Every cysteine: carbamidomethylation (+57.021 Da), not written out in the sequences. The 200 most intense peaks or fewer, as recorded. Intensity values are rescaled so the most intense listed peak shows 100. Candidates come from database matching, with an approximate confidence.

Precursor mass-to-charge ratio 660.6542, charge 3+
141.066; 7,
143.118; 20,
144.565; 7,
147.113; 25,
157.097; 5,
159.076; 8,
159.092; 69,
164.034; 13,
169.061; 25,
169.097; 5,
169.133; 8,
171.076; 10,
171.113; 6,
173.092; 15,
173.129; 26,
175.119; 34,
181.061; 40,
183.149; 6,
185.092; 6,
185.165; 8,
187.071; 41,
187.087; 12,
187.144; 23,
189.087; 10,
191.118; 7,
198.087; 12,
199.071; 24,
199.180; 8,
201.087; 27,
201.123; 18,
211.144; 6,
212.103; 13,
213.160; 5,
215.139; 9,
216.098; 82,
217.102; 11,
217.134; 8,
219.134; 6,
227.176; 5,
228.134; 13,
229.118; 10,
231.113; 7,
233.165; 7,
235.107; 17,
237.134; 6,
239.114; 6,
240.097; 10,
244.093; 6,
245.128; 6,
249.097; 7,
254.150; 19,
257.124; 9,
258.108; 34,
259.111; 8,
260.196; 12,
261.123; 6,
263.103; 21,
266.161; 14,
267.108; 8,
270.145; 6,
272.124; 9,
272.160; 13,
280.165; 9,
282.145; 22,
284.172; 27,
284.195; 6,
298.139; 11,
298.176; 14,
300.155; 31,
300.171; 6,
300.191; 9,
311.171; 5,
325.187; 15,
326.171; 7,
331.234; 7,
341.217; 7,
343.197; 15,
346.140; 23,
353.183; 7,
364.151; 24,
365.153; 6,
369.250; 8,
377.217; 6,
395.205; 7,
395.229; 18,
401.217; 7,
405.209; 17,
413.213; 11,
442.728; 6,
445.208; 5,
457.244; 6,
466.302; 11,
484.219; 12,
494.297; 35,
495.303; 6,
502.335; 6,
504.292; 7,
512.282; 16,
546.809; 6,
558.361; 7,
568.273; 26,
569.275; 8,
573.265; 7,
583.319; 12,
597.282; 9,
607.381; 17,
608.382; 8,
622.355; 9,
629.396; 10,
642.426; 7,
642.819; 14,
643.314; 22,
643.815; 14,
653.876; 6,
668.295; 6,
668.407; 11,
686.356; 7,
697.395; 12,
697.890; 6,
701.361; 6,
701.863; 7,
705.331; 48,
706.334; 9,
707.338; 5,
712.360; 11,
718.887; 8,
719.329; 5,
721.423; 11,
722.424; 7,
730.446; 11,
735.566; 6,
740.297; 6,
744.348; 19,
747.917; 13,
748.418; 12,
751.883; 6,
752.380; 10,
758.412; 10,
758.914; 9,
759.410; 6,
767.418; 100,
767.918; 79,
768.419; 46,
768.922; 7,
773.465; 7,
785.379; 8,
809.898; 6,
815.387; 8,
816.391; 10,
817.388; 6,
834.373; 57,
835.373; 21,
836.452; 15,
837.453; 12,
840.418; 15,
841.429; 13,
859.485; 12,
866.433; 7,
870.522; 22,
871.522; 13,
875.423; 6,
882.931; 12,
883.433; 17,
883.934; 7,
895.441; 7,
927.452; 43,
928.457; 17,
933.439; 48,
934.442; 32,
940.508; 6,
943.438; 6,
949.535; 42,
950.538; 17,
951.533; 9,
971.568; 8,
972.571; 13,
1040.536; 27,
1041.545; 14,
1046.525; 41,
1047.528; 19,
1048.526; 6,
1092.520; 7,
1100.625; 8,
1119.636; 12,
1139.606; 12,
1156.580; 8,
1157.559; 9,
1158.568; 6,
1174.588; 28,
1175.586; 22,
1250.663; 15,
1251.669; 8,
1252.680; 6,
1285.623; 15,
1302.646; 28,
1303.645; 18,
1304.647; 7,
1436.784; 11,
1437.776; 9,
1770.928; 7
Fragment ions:
y(1) +R 175.119
y(3) +TE 405.209
y(4) +Y 568.273
y(5) +H 705.331
y(6) +E 834.373
y(7) +V 933.439
y(8) +L 1046.525
y(9) +Q 1174.588
y(10) +Q 1302.646
y(11)++ +V 701.361
y(12)++ +T 751.883
y(14)++ +FD 882.931
b(2) +SQ 216.098
y(9)-H2O 1156.580
y(9)-NH3 1157.559
y(10)-NH3 1285.623
y(10)-H2O++ 642.819
y(10)-NH3++ 643.314
b(2)-H2O 198.087
b(2)-NH3 199.071
b(3)-NH3 346.140
int. QLV 341.217
int. FDT 364.151
b(2) isotope 217.102
int. FDT isotope 365.153
y(4) isotope 569.275
y(10)-NH3++ isotope 643.815
y(11)++ isotope 701.863
y(5) isotope 706.334
y(5) 2nd isotope 707.338
y(12)++ isotope 752.380
y(6) isotope 835.373
y(14)++ isotope 883.433
y(14)++ 2nd isotope 883.934
y(7) isotope 934.442
y(8) isotope 1047.528
y(8) 2nd isotope 1048.526
y(9)-NH3 isotope 1158.568
y(9) isotope 1175.586
y(10) isotope 1303.645
y(10) 2nd isotope 1304.647
Proposed sequence: SQFDTVQQLVEHYTER - confident, 99%
PTMs: none
Chemical formula: C86H130N24O30
Theoretical neutral mass: 1978.9385 Da
Precursor error: +1.2 ppm
Intensity explained: 28%
Backbone bonds with an ion: 12 of 15
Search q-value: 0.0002
Species: Dicentrarchus labrax
Stretches of unproven order: S1-Q2, F3-D4, T14-E15

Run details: The material is from Dicentrarchus labrax. Sample details: material: liver; time: 85 days of feeding. Proteolysis: trypsin. Instrument = Q Exactive.